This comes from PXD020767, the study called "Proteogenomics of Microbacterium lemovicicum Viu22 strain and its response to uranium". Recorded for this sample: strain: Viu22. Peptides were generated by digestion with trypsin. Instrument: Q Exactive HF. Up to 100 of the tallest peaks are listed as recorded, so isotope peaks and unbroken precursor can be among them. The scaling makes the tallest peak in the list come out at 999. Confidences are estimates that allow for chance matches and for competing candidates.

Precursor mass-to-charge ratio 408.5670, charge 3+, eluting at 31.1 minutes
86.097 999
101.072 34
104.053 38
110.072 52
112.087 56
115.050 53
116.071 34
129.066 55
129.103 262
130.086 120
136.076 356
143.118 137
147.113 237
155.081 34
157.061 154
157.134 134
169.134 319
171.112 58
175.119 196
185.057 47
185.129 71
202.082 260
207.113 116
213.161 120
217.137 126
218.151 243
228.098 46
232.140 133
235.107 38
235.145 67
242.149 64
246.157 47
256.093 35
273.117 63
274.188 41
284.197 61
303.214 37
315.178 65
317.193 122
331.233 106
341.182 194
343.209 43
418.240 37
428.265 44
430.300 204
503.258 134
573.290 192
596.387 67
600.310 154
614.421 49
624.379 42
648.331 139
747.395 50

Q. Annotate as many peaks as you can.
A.
246.157	y2
317.193	y3
503.258	y5
600.310	y6
315.178	b3
428.265	b4
624.379	b6
341.182	y7-H2O^2+
596.387	a6
86.097	Imm-L/I
112.087	Imm-R-NH3

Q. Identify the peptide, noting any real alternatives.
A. TGRIPVPGEARA
How sure: 0.99

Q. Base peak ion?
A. You are looking at Imm-L/I at m/z 86.097, which corresponds to the immonium ion of leucine or isoleucine.